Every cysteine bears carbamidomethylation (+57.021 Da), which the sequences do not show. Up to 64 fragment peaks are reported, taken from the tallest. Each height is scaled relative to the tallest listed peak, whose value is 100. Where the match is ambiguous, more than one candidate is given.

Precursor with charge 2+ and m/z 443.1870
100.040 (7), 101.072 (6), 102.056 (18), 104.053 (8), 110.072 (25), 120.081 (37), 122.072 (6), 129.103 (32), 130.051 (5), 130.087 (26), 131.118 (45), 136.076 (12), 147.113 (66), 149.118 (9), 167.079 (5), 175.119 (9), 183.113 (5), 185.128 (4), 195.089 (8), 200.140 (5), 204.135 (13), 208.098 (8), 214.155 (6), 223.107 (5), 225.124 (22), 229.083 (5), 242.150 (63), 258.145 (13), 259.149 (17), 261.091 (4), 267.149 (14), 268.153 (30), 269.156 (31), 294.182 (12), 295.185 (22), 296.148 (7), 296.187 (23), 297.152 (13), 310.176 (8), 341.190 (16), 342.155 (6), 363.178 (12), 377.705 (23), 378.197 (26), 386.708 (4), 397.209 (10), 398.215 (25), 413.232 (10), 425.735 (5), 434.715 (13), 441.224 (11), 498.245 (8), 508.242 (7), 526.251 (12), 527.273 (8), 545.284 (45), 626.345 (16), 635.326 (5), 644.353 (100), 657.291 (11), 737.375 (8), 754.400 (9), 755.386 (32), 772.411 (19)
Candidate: (+42.01)-GEMESYK (99%)
Modified residues: acetylation on the N-terminus | Chemical formula: C37H56N8O15S | Calculated mass: 884.3586 Da | Matched intensity: 20% | Backbone bonds with an ion: 6 of 6 | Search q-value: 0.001 | Protein match: PDZ and LIM domain protein 7 (PDLIM7, A0A0E4AX31) | Organism: Gallus gallus
What each peak is: 100.040 b(1), 102.056 immonium E, 104.053 immonium M, 129.103 y(1)-H2O, 130.087 y(1)-NH3, 136.076 immonium Y, 147.113 y(1), 229.083 b(2), 310.176 y(2), 397.209 y(3), 508.242 y(4)-H2O, 526.251 y(4), 657.291 y(5)

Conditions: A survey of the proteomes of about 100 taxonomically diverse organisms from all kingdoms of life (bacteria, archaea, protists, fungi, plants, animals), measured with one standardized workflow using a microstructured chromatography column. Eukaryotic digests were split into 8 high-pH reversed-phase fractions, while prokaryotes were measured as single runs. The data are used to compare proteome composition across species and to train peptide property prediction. Recorded for this sample: organism: Gallus gallus; fraction: high-pH fraction 7. The proteins underwent trypsin digestion. The spectra come from Q Exactive, and fragmentation was by HCD.